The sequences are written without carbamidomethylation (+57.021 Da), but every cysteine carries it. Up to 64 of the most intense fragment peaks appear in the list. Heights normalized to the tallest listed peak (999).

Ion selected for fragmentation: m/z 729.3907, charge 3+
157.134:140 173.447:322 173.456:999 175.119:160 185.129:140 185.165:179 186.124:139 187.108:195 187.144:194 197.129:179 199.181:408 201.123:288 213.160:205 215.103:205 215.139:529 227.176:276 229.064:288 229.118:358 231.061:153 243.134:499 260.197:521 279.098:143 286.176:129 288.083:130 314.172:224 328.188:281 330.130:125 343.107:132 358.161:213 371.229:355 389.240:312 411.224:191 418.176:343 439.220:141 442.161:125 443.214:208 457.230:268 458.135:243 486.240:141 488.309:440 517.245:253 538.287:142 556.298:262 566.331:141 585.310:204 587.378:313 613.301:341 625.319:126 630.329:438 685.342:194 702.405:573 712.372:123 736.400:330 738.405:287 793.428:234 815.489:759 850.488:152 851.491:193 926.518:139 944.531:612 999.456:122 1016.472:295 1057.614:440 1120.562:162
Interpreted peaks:
y2 +IK 260.197
y3 +E 389.240
y4 +V 488.309
y5 +V 587.378
y6 +D 702.405
y7 +L 815.489
y8 +E 944.531
y9 +L 1057.614
b4 418.176
b5 +V 517.245
b6 +L 630.329
b10 1016.472
y3-H2O 371.229
y8-H2O 926.518
b6-CH4SO 566.331
b6-NH3 613.301
b7-NH3 712.372
b10-NH3 999.456
internal DDG 288.083
internal DVV 314.172
internal LVD 328.188
internal VDD 330.130
internal ELD 358.161
internal LVDD 443.214
internal ELDV 457.230
Peptide matches:
#1 VGNM[Oxidation]VLVDDGLLELDVVEIK: near certain, 99%
PTMs: oxidation on M4
Molecular formula: C96H164N22O33S
Calculated monoisotopic mass: 2185.1552 Da
Matched intensity: 46%
Protein's organism: Fusobacterium nucleatum
Precursor neutral mass: 2185.150 Da
Residues whose order the peaks leave open: V1-M4, V7-G10, I19-K20

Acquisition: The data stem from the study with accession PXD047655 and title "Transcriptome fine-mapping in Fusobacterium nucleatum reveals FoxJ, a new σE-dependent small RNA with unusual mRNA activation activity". The specimen is from Fusobacterium nucleatum subsp. nucleatum ATCC 23726. Sample details: strain: ATCC 23726; material: cells; genome: NZ_CP028109.1. Digestion enzyme: trypsin. MS2 spectra: HCD, acquired on Orbitrap Fusion.